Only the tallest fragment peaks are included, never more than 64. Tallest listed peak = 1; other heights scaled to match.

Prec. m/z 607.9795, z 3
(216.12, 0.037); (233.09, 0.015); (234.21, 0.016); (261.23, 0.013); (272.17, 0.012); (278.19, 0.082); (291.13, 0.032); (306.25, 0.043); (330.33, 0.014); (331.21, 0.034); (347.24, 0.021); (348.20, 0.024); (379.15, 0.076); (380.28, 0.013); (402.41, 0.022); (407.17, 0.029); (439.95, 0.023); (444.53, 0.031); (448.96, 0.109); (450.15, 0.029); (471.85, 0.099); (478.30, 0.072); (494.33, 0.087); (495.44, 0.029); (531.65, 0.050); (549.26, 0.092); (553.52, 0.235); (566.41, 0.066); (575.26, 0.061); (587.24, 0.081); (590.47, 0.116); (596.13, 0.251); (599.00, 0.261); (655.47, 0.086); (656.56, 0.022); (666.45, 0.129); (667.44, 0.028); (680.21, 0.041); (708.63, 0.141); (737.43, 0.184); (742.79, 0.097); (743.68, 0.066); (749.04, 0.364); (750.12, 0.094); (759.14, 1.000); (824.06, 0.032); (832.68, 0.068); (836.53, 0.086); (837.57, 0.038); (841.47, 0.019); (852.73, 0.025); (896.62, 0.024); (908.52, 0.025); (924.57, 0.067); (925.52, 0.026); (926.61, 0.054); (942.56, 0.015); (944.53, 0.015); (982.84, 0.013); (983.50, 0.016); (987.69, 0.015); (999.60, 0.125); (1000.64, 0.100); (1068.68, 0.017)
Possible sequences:
- [Carbamidomethyl]-TFTGPHGGGGPGSGPVGVVK (confidence 35%)
- anything else (confidence 65%)
Peak identities: 278.19 a2+, 306.25 b2+, 379.15 a3+, 402.41 y4+, 407.17 b3+, 448.96 y10++, 655.47 y7+, 656.56 y7+ M+1, 708.63 y17++, 737.43 b7-H2O+, 759.14 y18++, 832.68 y19++, 896.62 y10+, 926.61 b10+

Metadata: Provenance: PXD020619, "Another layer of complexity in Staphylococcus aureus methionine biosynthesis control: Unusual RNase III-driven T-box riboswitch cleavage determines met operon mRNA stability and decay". In terms of species, the sample is from Staphylococcus aureus subsp. aureus str. Newman. Recorded for this sample: strain: Newman; material: cells; medium: chemically defined medium without methionine; treatment: methionine addition after methionine deprivation; dose: 10 mM methionine. The peptides result from digestion with trypsin. Low-resolution MS/MS; allow 0.5 m/z on fragment masses.